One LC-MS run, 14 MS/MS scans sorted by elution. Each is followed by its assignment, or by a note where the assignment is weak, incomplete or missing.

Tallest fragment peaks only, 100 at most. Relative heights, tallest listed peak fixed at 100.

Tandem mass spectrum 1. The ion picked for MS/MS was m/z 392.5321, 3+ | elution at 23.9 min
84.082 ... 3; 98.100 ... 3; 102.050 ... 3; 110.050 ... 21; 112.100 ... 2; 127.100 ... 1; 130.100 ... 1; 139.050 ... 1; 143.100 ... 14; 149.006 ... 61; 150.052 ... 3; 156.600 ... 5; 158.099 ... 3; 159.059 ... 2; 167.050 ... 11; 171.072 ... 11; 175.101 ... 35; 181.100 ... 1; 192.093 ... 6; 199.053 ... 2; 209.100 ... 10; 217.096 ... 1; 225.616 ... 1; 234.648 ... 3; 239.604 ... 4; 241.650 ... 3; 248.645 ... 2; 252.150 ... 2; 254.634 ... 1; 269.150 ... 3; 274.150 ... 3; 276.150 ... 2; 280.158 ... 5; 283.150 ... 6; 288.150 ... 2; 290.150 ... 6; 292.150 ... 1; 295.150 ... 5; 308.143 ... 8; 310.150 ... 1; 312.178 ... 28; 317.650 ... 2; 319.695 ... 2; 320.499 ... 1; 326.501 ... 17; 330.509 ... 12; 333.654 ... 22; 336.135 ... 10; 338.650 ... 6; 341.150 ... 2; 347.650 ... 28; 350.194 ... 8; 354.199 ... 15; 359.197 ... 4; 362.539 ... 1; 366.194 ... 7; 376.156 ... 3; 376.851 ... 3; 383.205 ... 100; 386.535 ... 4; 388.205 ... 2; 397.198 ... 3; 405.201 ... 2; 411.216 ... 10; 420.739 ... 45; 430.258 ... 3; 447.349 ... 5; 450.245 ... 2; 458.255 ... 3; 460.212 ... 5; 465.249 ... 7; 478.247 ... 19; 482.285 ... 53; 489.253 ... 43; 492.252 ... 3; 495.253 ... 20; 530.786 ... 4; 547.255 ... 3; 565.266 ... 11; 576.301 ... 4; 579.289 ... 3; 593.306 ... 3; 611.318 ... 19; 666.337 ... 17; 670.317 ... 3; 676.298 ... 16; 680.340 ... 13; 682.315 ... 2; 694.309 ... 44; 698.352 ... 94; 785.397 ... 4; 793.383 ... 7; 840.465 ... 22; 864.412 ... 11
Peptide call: (+26)-DAHKSEVAHR (85%)
PTMs: an acetaldehyde adduct on the N-terminus
Calculated monoisotopic mass: 1174.5843 Da
Matched intensity: 35%
Source protein: Albumin (ALB, P02768)
Species: Homo sapiens
Explained peaks:
mz,ion
312.178,y_2
482.285,y_4
241.650,y_4^2
611.318,y_5
698.352,y_6
478.247,b_4
565.266,b_5
694.309,b_6
793.383,b_7
397.198,b_7^2
864.412,b_8
295.150,y_2-NH3
366.194,y_3-NH3
465.249,y_4-NH3
593.306,y_5-H2O
680.340,y_6-H2O
547.255,b_5-H2O
676.298,b_6-H2O
338.650,b_6-H2O^2
450.245,a_4
386.535,p-H2O^3

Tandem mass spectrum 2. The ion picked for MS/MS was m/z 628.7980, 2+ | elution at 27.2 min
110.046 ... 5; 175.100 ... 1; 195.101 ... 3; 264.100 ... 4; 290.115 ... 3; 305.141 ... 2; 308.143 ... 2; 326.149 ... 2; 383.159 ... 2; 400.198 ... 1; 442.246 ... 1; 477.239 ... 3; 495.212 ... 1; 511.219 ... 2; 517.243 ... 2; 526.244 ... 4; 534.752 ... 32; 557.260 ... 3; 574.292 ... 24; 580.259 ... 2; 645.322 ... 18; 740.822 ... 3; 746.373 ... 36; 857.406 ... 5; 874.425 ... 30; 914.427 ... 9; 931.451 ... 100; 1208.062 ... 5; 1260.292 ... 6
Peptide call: STHGQTAPSTGGR (99%)
PTMs: none
Calculated monoisotopic mass: 1255.5905 Da
Matched intensity: 86%
Source protein: Filaggrin (FLG, P20930)
Species: Homo sapiens
Peptide ends: one end was not made by the enzyme
Explained peaks:
mz,ion
477.239,y_5
574.292,y_6
645.322,y_7
746.373,y_8
874.425,y_9
931.451,y_10
534.752,y_11^2
326.149,b_3
383.159,b_4
511.219,b_5
557.260,y_6-NH3
857.406,y_9-NH3
914.427,y_10-NH3
526.244,y_11-NH3^2

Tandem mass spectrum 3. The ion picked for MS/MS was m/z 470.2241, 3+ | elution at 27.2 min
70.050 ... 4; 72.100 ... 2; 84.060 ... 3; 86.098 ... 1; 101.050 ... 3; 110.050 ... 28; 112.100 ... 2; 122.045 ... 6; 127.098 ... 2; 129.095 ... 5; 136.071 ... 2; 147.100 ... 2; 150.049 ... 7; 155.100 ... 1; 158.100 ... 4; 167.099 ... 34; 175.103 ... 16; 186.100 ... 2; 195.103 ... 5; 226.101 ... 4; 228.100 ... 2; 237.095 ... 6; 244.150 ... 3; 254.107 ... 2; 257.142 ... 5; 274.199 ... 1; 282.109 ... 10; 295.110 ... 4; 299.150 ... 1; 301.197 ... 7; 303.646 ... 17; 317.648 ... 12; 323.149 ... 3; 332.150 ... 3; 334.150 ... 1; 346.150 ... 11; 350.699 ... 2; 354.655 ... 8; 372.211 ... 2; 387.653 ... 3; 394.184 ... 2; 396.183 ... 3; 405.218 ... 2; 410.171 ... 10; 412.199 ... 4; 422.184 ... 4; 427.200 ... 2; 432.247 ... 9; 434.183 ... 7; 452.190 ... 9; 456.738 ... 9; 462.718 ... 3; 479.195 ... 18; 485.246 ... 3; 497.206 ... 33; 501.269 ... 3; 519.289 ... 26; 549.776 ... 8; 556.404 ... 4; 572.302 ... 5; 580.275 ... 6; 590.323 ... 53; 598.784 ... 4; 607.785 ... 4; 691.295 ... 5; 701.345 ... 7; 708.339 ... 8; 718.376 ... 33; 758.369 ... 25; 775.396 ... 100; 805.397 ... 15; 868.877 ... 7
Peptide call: (cam)-HSGTGHGQASSAVR (30%); H(cam)SGTGHGQASSAVR (5%)
These differ only in where the modification sits.
Explained peaks (top candidate):
mz,ion
519.289,y_5
590.323,y_6
718.376,y_7
775.396,y_8
456.738,y_9^2
485.246,y_10^2
497.206,b_5
691.295,b_7
346.150,b_7^2
410.171,b_8^2
501.269,y_5-H2O
701.345,y_7-NH3
758.369,y_8-NH3
598.784,y_13-H2O^2
422.184,b_4-H2O
479.195,b_5-H2O
394.184,int. HGQA

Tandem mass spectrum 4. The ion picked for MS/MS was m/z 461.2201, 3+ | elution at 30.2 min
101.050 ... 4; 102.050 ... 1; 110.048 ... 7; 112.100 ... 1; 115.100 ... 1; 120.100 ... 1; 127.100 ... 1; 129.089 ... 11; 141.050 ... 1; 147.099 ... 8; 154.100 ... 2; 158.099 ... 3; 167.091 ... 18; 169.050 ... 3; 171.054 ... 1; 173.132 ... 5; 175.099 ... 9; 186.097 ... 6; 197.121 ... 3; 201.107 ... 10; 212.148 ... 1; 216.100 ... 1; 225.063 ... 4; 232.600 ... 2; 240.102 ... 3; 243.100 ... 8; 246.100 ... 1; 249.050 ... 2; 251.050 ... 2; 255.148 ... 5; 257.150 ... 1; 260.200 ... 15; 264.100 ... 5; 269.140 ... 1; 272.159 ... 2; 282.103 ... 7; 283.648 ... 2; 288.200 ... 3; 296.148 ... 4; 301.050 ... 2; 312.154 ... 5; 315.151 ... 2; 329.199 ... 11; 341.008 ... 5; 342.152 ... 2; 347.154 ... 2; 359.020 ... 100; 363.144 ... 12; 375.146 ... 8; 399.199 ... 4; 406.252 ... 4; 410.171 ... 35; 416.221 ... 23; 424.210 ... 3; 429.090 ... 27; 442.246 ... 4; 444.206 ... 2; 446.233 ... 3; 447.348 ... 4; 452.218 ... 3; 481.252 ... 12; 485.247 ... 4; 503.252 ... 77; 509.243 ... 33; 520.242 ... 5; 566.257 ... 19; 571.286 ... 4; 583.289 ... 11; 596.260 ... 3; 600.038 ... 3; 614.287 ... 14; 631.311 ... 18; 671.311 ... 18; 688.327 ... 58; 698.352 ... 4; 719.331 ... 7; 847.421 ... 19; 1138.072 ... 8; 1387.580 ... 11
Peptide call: (cam)-HSQVGQGQSSGPR (55%); H(cam)SQVGQGQSSGPR (20%)
These differ only in where the modification sits.
Explained peaks (top candidate):
mz,ion
329.199,y_3
416.221,y_4
503.252,y_5
631.311,y_6
688.327,y_7
410.171,b_3
509.243,b_4
566.257,b_5
255.148,y_2-NH3
399.199,y_4-NH3
485.247,y_5-H2O
614.287,y_6-NH3
671.311,y_7-NH3
167.091,a_1

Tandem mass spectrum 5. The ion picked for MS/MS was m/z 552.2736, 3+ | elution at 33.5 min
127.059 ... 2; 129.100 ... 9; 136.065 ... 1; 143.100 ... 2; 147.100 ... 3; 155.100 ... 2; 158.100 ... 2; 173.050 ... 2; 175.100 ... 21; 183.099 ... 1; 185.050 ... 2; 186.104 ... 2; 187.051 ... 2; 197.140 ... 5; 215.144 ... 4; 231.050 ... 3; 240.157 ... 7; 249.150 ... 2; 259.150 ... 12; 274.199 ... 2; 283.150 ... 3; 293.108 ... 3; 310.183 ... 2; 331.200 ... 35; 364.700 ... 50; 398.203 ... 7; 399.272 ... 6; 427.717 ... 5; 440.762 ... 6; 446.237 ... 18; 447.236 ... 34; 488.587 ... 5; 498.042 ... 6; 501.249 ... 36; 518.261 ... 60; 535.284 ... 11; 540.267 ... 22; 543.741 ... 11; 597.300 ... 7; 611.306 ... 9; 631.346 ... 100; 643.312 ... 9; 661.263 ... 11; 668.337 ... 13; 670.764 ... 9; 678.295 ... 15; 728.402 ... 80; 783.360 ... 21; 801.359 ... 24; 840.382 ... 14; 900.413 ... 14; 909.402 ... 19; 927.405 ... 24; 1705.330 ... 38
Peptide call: not identified

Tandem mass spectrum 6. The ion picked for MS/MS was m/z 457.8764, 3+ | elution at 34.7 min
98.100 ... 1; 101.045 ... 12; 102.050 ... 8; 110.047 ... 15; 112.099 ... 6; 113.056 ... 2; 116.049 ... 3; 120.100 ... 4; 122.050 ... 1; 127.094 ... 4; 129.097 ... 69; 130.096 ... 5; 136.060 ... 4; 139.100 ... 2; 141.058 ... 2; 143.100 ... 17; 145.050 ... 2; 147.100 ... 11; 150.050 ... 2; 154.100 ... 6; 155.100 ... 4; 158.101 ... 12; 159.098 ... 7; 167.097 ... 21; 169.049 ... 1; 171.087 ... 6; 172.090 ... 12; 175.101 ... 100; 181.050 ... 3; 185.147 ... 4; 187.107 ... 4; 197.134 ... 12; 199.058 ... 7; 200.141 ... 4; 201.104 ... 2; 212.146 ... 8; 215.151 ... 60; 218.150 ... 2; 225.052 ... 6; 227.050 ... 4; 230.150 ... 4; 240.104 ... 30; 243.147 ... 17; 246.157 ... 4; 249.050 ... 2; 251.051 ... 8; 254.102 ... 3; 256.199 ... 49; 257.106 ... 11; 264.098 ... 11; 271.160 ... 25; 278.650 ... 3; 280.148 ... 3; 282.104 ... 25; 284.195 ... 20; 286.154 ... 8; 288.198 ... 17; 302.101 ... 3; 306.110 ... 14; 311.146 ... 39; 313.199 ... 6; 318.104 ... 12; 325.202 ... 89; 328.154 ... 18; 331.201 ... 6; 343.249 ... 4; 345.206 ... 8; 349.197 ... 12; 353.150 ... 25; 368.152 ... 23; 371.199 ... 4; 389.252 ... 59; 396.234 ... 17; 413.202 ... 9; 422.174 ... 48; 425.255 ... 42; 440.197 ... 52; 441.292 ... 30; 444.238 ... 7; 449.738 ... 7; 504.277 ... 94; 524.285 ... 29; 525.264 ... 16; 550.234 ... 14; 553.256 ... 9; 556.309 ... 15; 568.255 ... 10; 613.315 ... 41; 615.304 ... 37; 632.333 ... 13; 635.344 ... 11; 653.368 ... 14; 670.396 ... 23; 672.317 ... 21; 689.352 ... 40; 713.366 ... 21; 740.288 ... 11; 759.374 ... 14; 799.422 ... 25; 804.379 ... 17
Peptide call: (cam)-HSASQDGQDTIR (60%); H(cam)SASQDGQDTIR (10%)
These differ only in where the modification sits.
Explained peaks (top candidate):
mz,ion
288.198,y_2
389.252,y_3
504.277,y_4
632.333,y_5
689.352,y_6
804.379,y_7
353.150,b_3
440.197,b_4
568.255,b_5
740.288,b_7
615.304,y_5-NH3
672.317,y_6-NH3
422.174,b_4-H2O
550.234,b_5-H2O

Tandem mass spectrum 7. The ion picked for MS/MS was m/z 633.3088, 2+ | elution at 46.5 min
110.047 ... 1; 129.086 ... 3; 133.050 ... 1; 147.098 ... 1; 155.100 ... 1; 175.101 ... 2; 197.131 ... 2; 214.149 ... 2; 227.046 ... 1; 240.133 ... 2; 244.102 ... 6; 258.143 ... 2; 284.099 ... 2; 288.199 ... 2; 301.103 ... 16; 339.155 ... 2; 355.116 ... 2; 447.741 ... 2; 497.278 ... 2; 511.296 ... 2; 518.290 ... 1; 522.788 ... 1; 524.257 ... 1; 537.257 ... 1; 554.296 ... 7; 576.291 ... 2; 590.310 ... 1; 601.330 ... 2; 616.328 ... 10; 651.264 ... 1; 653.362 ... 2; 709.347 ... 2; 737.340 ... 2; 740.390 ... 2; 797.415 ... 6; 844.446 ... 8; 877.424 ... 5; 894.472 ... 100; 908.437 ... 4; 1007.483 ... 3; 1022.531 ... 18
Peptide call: DQGAPGSVGPAGPR (99%)
PTMs: none
Calculated monoisotopic mass: 1264.6160 Da
Matched intensity: 61%
Source protein: Collagen alpha-2(I) chain (COL1A2, P08123)
Species: Homo sapiens
Peptide ends: one end was not made by the enzyme
Explained peaks:
mz,ion
497.278,y_5
554.296,y_6
653.362,y_7
740.390,y_8
797.415,y_9
894.472,y_10
447.741,y_10^2
1022.531,y_12
355.116,b_4-NH3

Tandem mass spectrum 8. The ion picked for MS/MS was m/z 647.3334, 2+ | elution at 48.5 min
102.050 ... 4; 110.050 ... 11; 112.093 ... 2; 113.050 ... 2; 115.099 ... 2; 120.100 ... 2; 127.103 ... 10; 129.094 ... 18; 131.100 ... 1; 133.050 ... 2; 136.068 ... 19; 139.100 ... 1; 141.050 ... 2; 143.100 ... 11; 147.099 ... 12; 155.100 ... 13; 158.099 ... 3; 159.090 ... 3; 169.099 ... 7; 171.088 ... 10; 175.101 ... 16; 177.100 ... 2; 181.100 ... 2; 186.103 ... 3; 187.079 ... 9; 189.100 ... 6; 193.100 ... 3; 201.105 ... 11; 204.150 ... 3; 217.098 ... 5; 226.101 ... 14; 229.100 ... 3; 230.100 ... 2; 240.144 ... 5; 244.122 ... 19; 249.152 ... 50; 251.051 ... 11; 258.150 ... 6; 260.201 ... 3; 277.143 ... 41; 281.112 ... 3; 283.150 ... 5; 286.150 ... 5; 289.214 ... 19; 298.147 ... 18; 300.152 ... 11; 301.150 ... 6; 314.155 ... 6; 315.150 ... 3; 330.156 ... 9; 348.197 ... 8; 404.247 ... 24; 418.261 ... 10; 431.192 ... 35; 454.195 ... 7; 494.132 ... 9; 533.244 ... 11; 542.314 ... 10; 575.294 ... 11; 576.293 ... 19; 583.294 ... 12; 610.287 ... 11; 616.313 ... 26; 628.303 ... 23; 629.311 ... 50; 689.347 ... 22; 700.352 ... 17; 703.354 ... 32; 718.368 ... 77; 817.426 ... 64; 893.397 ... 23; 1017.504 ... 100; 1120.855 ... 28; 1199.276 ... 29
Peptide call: no reliable match

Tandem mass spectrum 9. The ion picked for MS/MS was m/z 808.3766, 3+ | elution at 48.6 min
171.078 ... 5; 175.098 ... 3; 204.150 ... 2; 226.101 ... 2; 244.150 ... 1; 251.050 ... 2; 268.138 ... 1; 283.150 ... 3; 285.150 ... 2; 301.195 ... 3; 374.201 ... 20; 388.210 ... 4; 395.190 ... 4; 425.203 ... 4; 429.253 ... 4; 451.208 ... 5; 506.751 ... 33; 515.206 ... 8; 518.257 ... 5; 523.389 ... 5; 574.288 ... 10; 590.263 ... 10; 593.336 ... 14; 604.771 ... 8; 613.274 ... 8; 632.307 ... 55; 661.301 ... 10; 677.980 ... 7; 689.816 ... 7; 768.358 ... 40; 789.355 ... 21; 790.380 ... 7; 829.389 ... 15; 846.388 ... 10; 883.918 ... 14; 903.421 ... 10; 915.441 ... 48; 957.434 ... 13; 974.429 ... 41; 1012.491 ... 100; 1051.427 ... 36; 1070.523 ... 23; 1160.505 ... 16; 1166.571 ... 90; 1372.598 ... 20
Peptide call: GEP(ox)GPQGHAGAQGPPGPP(ox)GINGSP(ox)GGK (35%)
Explained peaks:
mz,ion
374.201,y_4
518.257,y_6
632.307,y_7
915.441,y_10
1012.491,y_11
506.751,y_11^2
1166.571,y_13
1160.505,b_13
883.918,y_20-H2O^2
957.434,b_11-H2O
590.263,int. P(ox)GPQGH

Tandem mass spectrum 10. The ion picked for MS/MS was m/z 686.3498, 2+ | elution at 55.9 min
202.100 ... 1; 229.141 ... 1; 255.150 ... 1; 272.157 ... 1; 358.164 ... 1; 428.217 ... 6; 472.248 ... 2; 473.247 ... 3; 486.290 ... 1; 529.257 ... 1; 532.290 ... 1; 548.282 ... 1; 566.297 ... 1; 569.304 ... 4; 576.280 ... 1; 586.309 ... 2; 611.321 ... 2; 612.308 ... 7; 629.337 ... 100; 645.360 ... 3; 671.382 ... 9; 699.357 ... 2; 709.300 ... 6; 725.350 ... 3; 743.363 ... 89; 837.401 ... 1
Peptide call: (cam)-RVDTVDPPYPR (30%)
Explained peaks:
mz,ion
532.290,y_4
629.337,y_5
428.217,b_3
743.363,b_6
255.150,y_2-NH3
612.308,y_5-NH3
611.321,b_5-NH3
725.350,b_6-H2O

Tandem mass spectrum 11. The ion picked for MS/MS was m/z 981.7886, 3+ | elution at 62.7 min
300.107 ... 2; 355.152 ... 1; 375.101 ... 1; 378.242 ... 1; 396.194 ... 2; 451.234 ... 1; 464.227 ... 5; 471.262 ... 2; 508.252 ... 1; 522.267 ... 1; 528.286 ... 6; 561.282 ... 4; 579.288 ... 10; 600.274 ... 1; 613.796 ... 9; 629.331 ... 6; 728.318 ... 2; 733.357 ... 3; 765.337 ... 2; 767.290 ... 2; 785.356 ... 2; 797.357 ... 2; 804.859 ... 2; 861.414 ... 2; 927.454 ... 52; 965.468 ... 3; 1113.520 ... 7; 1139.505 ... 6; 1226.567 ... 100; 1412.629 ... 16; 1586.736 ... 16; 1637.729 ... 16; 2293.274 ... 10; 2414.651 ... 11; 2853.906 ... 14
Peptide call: GPPGAAGAPGP(ox)QGFQGPAGEP(ox)GEP(ox)GQTGPAGAR (25%); GPPGAAGAP(ox)GPQGFQGPAGEP(ox)GEP(ox)GQTGPAGAR (15%)
These differ only in where the modification sits.
Explained peaks (top candidate):
mz,ion
471.262,y_5
528.286,y_6
629.331,y_7
927.454,y_10
464.227,y_10^2
1113.520,y_12
1226.567,y_13
613.796,y_13^2
1412.629,y_15
1637.729,y_18
451.234,b_6
508.252,b_7
579.288,b_8
733.357,b_10
561.282,b_8-H2O
600.274,int. PGP(ox)QGF

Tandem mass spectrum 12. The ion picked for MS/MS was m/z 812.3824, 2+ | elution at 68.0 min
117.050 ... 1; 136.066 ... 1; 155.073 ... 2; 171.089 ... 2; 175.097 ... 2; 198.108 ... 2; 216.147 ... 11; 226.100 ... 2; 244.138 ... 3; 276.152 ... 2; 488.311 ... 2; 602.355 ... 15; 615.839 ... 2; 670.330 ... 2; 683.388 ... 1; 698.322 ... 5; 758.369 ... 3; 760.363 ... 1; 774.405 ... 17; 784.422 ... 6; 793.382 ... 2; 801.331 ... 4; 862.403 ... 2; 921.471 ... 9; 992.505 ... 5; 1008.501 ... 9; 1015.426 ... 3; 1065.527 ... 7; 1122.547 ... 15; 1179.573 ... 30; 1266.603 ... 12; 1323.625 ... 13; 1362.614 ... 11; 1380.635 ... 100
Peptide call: unassigned

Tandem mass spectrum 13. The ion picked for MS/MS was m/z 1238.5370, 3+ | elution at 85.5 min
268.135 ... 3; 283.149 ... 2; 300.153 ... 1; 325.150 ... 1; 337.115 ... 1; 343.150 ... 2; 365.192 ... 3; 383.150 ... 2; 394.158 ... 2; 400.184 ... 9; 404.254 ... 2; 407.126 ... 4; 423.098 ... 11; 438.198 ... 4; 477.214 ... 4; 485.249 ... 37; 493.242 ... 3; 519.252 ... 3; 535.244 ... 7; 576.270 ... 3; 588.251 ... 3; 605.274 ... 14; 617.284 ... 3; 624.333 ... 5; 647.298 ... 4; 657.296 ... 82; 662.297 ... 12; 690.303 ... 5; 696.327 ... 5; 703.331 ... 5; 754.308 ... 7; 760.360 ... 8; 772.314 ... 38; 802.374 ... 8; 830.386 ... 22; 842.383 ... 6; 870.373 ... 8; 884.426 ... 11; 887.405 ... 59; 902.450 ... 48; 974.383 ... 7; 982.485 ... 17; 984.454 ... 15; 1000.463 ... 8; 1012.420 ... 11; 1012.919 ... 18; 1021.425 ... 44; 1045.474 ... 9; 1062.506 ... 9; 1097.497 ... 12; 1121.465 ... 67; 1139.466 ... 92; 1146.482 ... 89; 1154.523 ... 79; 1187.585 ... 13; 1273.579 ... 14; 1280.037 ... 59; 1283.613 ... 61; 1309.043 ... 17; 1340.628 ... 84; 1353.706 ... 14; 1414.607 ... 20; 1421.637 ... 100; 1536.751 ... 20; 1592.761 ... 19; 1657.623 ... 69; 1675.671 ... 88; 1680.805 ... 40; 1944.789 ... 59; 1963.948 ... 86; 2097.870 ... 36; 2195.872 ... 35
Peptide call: GPQGHQGPAGPP(ox)GPP(ox)GPPGPP(ox)GVSGGGYDFGYDGDFYR (30%); GPQGHQGPAGPP(ox)GPPGPP(ox)GPP(ox)GVSGGGYDFGYDGDFYR (10%)
These differ only in where the modification sits.
Explained peaks (top candidate):
mz,ion
485.249,y_3
657.296,y_5
772.314,y_6
1139.466,y_9
1675.671,y_15
1944.789,y_18
1021.425,y_19^2
2195.872,y_21
1309.043,y_26^2
477.214,b_5
605.274,b_6
662.297,b_7
830.386,b_9
887.405,b_10
984.454,b_11
1097.497,b_12
1154.523,b_13
1421.637,b_16
754.308,y_6-H2O
974.383,y_8-H2O
1121.465,y_9-H2O
1657.623,y_15-H2O
1012.420,y_19-H2O^2
1012.919,y_19-NH3^2
588.251,b_6-NH3
870.373,b_10-NH3
617.284,b_14-H2O^2
325.150,int. GPP(ox)G
438.198,int. P(ox)GPP(ox)G
519.252,int. PP(ox)GPPG
535.244,int. PP(ox)GPP(ox)G

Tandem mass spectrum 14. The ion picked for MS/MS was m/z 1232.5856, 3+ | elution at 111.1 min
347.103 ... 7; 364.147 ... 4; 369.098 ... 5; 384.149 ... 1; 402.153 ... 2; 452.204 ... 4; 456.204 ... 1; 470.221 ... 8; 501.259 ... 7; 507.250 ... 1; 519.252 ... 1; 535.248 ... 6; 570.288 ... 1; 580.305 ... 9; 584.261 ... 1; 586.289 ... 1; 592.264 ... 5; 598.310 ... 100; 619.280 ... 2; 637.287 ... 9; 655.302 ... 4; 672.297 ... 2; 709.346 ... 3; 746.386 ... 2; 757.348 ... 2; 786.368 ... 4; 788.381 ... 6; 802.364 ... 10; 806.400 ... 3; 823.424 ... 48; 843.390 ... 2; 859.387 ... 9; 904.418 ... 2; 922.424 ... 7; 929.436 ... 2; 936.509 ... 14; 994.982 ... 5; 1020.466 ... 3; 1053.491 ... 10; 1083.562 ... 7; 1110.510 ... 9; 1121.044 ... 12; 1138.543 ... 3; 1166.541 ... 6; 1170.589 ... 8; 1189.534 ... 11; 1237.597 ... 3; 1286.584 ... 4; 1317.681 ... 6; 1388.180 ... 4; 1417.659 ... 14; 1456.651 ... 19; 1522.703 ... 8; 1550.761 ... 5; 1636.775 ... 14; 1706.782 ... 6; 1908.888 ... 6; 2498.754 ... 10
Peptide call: TGDAGPVGPP(ox)GP(ox)PGPP(ox)GPPGPPSAGFDFSFLPQPPQEK (20%); TGDAGPVGP(ox)PGPP(ox)GPP(ox)GPPGPPSAGFDFSFLPQPPQEK (20%)
These differ only in where the modification sits.
Explained peaks (top candidate):
mz,ion
501.259,y_4
598.310,y_5
823.424,y_7
936.509,y_8
1083.562,y_9
1170.589,y_10
1317.681,y_11
1636.775,y_14
994.982,y_18^2
402.153,b_5
655.302,b_8
922.424,b_11
1189.534,b_14
1286.584,b_15
1456.651,b_17
580.305,y_5-H2O
709.346,y_6-NH3
806.400,y_7-NH3
384.149,b_5-H2O
637.287,b_8-H2O
904.418,b_11-H2O
507.250,int. PGPPSA
519.252,int. PGPP(ox)GP
535.248,int. PP(ox)GP(ox)PG

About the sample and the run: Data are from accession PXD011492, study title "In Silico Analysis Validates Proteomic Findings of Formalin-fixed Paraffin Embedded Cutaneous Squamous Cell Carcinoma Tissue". Sample: Homo sapiens. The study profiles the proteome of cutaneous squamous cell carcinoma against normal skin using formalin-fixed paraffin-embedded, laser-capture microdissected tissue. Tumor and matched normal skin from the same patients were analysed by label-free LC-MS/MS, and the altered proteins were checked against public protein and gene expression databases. The sample: material: skin tissue, formalin-fixed paraffin-embedded, laser-capture microdissected; clinical group: normal skin. Proteins were subjected to digestion with trypsin. Instrument | LTQ Orbitrap.